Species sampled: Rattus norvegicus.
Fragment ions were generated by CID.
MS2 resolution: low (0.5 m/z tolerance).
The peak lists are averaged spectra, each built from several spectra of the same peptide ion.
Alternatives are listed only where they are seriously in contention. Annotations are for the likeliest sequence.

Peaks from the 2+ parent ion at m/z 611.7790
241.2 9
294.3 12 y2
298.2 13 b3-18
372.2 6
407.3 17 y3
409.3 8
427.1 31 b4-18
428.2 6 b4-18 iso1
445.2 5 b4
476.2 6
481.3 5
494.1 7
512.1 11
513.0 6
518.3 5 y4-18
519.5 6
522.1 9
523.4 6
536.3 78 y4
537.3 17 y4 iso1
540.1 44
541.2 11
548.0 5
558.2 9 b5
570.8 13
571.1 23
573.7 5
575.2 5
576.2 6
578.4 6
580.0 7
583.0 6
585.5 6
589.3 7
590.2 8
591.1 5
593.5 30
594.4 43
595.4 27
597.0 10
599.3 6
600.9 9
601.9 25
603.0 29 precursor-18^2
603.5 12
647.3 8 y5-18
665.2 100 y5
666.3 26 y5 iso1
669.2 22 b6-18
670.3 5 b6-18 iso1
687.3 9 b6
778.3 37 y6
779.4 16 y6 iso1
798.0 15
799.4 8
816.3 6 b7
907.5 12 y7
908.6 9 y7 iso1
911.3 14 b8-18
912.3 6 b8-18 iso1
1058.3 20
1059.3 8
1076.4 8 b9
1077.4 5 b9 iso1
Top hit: EGEELEELM[+15.9949]K - 99%
Mods: oxidation on M9
Chemical formula: C50H83N11O22S
Calculated mass: 1221.5435 Da
Share of listed intensity explained: 53%
Residues the ladder does not order: E1-E3